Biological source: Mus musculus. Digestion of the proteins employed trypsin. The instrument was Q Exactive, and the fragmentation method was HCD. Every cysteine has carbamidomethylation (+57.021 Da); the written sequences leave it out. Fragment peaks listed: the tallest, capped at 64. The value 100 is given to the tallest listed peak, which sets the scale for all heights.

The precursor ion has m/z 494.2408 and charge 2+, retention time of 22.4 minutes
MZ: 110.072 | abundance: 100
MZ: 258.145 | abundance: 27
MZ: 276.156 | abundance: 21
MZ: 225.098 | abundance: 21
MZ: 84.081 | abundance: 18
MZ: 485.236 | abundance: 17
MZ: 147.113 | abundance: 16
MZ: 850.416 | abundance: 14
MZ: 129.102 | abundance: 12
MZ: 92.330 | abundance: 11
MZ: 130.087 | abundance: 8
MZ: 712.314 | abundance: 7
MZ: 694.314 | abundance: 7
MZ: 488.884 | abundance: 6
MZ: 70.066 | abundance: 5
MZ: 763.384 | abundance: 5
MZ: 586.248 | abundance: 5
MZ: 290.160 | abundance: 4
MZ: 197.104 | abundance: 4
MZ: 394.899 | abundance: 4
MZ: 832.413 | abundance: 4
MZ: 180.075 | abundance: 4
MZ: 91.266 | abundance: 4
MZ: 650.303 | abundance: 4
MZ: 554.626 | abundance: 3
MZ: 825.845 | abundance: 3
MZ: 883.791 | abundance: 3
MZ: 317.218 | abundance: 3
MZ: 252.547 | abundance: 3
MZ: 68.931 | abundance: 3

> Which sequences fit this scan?
HSLASTDEK - 0.99

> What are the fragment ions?
  110.072 imm H
  258.145 y2-H2O
  276.156 y2
  225.098 b2
  84.081 imm K-NH3
  485.236 parent-H2O(2+)
  147.113 y1
  850.416 y8
  129.102 y1-H2O
  130.087 y1-NH3
  694.314 b7-H2O
  763.384 y7
  197.104 a2
  832.413 y8-H2O
  650.303 y6

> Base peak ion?
m/z 110.072: imm H, the immonium ion of histidine.

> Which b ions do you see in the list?
b2.

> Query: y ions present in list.
y1, y2, y6, y7 and y8.

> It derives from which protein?
Prolow-density lipoprotein receptor-related protein 1 (Lrp1, Q91ZX7), residues 4520 to 4528.